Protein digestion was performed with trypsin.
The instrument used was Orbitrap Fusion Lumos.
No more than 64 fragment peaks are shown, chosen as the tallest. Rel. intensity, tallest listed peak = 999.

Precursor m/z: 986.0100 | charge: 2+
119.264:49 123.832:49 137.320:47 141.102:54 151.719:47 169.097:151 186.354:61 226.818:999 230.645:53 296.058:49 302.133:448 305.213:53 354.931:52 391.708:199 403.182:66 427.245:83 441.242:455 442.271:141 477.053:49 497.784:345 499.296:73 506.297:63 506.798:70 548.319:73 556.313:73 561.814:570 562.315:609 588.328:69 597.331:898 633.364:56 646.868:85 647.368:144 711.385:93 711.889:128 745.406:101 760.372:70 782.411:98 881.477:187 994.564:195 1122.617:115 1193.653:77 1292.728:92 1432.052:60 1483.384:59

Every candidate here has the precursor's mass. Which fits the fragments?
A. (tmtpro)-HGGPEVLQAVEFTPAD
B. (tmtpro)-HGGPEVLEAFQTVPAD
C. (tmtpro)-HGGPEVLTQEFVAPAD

It is A, (tmtpro)-HGGPEVLQAVEFTPAD.

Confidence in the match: 99%
Peak assignments:
int(PA-CO) 141.10
int(PA) 169.10
y(3) 302.13
intact tag 305.21
y(4) 403.18
b(1) 442.27
b(2) 499.30
b(3) 556.31
b(8)++ 561.81
b(8)++ isotope 562.32
b(9)-H2O++ 588.33
b(9)++ 597.33
b(10)++ 646.87
b(11)++ 711.39
b(11)++ isotope 711.89
b(5) 782.41
b(6) 881.48
b(7) 994.56
b(8) 1122.62
b(9) 1193.65
b(10) 1292.73